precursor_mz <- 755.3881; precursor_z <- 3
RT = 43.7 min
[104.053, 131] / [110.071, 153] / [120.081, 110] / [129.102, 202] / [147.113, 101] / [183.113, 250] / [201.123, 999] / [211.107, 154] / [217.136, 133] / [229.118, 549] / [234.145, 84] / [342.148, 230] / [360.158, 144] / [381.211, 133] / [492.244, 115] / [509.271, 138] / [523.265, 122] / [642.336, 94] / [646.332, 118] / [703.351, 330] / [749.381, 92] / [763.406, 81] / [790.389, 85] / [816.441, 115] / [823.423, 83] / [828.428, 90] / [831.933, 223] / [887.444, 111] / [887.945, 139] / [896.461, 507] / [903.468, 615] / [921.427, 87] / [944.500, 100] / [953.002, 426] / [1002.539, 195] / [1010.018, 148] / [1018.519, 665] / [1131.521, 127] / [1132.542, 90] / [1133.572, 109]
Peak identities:
y1 +K 147.11
y2 +S 234.15
y3 +F 381.21
y4 +Q 509.27
y5 +H 646.33
y6 +G 703.35
y7 +L 816.44
y8 +S 903.47
y9 +V 1002.54
y14++ 831.93
y15++ +E 896.46
y16++ +L 953.00
y17++ +M 1018.52
b2 +EV 229.12
b3 +M 360.16
y1-H2O 129.10
y4-NH3 492.24
y14-NH3++ 823.42
y15-NH3++ 887.95
b2-H2O 211.11
b3-H2O 342.15
b9-H2O 1131.52
a2 201.12
prec-H2O+++ 749.38
imm M 104.05
imm H 110.07
imm F 120.08
Peptide: EVMLENYRNLVSLGHQFSK [near certain]
Theoretical neutral mass: 2263.1419 Da; Mass error: +0.2 ppm; Measured neutral mass: 2263.142 Da; Order taken from the database: E1-V2, N6-L10

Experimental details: The sample: run type: standard. The spectra were recorded with HCD fragmentation. Source: synthetic peptides.